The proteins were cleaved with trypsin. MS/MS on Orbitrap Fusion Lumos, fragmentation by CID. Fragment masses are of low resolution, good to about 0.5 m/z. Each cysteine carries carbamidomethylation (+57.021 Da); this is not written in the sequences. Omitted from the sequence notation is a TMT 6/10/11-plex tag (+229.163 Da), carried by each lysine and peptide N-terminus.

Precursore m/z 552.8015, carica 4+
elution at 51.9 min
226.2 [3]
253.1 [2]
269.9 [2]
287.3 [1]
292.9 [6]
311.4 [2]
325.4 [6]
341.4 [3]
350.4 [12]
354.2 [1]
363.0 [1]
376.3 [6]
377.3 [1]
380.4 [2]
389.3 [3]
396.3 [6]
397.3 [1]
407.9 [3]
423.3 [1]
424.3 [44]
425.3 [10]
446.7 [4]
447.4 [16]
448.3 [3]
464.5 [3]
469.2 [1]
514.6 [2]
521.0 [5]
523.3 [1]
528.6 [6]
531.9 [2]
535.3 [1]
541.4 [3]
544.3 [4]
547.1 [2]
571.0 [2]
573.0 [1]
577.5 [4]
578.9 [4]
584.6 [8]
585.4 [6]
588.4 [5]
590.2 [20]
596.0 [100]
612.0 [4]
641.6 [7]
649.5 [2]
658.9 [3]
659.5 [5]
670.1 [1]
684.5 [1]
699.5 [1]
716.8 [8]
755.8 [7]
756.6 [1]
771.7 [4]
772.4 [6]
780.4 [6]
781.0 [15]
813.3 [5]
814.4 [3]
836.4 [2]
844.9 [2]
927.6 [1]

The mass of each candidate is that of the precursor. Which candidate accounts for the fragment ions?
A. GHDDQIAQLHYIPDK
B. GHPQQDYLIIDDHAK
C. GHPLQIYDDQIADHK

Pick B, GHPQQDYLIIDDHAK. Matched b and y fragment ions: 11 for A, 29 for B and 14 for C.

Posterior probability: 99%
Peaks accounted for: y13+++ 596.0; b2 424.3; y2 447.4; y4++ 350.4; b2 iso1 425.3; y1 376.3; y11++ 780.4; a2 396.3; b6++ 446.7; y8++ 577.5; y9++ 658.9; y2 iso1 448.3; y1 iso1 377.3